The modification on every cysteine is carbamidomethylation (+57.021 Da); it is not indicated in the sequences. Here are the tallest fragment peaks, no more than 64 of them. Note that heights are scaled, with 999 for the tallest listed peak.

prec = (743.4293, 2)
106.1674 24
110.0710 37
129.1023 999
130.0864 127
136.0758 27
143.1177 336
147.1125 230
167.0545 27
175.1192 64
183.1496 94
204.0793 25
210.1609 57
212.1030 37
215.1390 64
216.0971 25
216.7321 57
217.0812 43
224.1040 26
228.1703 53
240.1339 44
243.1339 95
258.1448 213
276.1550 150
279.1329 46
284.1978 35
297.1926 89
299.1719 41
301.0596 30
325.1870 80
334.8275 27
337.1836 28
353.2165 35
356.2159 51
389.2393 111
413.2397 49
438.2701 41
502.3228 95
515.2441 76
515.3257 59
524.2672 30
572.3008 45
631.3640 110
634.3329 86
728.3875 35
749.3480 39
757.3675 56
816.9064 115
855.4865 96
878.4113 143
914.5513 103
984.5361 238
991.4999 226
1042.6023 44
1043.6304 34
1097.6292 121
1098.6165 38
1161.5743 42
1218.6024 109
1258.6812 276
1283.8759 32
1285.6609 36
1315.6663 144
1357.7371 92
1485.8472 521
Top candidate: KVSEQGLIEILEK [very high, 99%]
Chemical formula: C66H116N16O22 | Monoisotopic mass: 1484.8450 Da | Precursor error: -0.6 ppm | Intensity explained: 60% | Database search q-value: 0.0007 | Protein match: Programmed cell death protein 5 (Pdcd5, P56812) | Protein positions: 86-98 | Organism: Mus musculus | Specificity: one end was not made by the enzyme
Fragment ions: y1 at 147.11, y2 at 276.16, y3 at 389.24, y4 at 502.32, y5 at 631.36, y8 at 914.55, y9 at 1042.60, y11 at 1258.68, y12 at 1357.74, b2 at 228.17, b5 at 572.30, b8 at 855.49, b9 at 984.54, b10 at 1097.63, y1-H2O at 129.10, y1-NH3 at 130.09, y2-H2O at 258.14, b2-H2O at 210.16, b3-H2O at 297.19, p at 1485.85, internal GLI at 284.20, internal QGL at 299.17, internal LIE at 356.22, internal GLIE at 413.24

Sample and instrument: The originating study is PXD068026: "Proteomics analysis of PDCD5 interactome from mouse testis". The sample is from Mus musculus. The study identifies proteins that interact with PDCD5 in mouse testis. PDCD5 was immunoprecipitated from wild type mouse testis and the co-purified proteins were identified by LC-MS/MS. Experimental condition: material: testis; genotype: wild type; extract: PDCD5 immunoprecipitate. Protease: trypsin. Data acquired on Q Exactive Plus. The peak lists were processed by MaxQuant, which moves fragments of known charge to their 1+ m/z.